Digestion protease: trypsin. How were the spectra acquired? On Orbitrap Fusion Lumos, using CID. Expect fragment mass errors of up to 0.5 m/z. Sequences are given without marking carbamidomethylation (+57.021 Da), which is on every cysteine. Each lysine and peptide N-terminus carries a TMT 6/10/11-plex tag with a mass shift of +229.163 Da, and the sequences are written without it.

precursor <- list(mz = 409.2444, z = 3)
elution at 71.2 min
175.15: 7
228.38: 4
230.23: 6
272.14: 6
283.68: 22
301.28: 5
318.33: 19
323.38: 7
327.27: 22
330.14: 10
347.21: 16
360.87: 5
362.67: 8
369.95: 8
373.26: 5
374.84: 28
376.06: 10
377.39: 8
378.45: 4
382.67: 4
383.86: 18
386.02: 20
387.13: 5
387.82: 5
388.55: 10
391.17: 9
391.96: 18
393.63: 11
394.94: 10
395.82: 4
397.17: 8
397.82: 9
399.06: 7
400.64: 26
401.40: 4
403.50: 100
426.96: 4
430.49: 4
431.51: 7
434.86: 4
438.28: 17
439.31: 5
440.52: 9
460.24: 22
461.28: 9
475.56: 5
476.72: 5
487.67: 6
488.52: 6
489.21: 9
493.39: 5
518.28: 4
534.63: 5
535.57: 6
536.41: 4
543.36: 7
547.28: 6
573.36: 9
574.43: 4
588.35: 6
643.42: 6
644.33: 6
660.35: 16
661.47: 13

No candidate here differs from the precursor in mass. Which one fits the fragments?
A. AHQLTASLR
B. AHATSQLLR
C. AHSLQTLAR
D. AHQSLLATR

(D)

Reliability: high
Peak identities: {"y1": 175.15, "b3++": 283.68, "b1": 301.28, "b4-H2O++": 318.33, "b4++": 327.27, "y3-NH3": 330.14, "y3": 347.21, "b5-H2O++": 374.84, "b5++": 383.86, "y7++": 394.94, "prec-H2O+++": 403.50, "b2": 438.28, "b2 M+1": 439.31, "b6++": 440.52, "y4": 460.24, "y4 M+1": 461.28, "y5": 573.36, "y5 M+1": 574.43, "y6": 660.35}